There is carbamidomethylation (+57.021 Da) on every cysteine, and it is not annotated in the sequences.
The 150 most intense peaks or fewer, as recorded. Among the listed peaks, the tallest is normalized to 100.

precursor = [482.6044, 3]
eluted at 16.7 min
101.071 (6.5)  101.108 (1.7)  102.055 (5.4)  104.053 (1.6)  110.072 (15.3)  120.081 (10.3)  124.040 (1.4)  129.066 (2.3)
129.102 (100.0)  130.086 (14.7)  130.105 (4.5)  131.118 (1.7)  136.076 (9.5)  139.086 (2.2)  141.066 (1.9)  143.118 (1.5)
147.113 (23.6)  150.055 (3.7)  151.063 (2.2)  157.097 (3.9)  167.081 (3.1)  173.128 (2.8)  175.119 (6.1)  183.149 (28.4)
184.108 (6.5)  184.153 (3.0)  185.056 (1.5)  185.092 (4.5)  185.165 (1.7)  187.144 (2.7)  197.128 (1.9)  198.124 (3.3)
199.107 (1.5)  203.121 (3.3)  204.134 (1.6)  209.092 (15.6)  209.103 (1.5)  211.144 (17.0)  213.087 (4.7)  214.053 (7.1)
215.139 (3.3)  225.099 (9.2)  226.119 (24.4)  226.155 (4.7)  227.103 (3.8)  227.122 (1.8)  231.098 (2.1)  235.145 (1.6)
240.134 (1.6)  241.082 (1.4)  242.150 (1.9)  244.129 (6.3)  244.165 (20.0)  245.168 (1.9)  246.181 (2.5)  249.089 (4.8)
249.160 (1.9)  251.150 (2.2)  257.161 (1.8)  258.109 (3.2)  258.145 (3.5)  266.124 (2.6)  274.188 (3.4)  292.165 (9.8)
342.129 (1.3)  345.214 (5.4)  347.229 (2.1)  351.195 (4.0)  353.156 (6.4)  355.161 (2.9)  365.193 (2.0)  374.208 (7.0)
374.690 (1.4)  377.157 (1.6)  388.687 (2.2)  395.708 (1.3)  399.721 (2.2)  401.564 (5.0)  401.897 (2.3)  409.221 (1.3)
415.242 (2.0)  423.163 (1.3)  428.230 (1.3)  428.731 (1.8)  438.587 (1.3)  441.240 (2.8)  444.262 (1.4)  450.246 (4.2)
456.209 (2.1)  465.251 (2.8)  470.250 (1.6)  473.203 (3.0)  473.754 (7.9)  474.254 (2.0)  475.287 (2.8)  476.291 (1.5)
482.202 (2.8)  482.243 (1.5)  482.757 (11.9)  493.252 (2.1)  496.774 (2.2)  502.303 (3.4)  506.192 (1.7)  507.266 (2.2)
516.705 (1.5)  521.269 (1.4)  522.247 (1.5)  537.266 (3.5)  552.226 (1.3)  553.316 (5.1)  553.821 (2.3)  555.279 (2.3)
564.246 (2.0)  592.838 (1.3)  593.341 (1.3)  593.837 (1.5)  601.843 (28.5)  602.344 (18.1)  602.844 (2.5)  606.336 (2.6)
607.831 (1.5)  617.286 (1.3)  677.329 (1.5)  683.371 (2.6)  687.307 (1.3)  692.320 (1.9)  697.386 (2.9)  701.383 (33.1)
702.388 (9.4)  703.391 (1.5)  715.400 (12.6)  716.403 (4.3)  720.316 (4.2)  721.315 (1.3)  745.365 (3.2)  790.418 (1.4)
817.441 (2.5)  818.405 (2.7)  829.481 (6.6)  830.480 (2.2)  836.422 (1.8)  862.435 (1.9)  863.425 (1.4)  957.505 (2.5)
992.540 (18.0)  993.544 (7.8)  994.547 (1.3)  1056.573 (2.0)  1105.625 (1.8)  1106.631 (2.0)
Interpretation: DKPIYKPEQTVK [99%]
Mods: none
Chemical formula: C66H108N16O20
Monoisotopic mass: 1444.7926 Da
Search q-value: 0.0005
Protein match: Alpha-2-macroglobulin (A2M, Q7SIH1)
Residues: 134-145
Taxon: Bos taurus
Measured neutral mass: 1444.791 Da
Cleavage: one end was not made by the enzyme
Residues whose order the peaks leave open: P7-E8
Marked peaks: 101.071 immonium Q | 101.108 immonium K | 102.055 immonium E | 129.102 y1-H2O | 130.086 y1-NH3 | 130.105 y1-H2O isotope | 136.076 immonium Y | 147.113 y1 | 226.119 b2-H2O | 227.103 b2-NH3 | 227.122 b2-H2O isotope | 244.129 b2 | 246.181 y2 | 347.229 y3 | 351.195 y6++ | 355.161 internal-PEQ | 374.208 internal-PIY | 401.564 y10+++ | 401.897 y10+++ isotope | 415.242 y7++ | 444.262 y11+++ | 456.209 internal-PEQT | 475.287 y4 | 476.291 y4 isotope | 496.774 y8++ | 502.303 internal-KPIY | 553.316 y9++ | 553.821 y9++ isotope | 555.279 internal-PEQTV | 592.838 y10-H2O++ | 593.341 y10-H2O++ isotope | 593.837 y10-H2O++ 2nd isotope | 601.843 y10++ | 602.344 y10++ isotope | 602.844 y10++ 2nd isotope | 683.371 y6-H2O | 701.383 y6 | 702.388 y6 isotope | 703.391 y6 2nd isotope | 829.481 y7 | 830.480 y7 isotope | 992.540 y8 | 993.544 y8 isotope | 994.547 y8 2nd isotope | 1105.625 y9 | 1106.631 y9 isotope

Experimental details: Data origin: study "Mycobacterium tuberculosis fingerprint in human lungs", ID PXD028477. The study covers Homo sapiens and Mycobacterium tuberculosis H37Rv. EBC lyophilised; 35 µg protein in 5% SDS, TCEP/chloroacetamide, S-Trap trypsin digestion; nanoLC C18 50 cm, 60 min gradient, Q Exactive HF-X DDA top12 HCD; Mascot search against human and M. tuberculosis H37Rv. Experimental condition: material: exhaled breath condensate; extract: total protein, trypsin digest. Enzyme: trypsin. The experiment used Q Exactive HF-X as its mass spectrometer.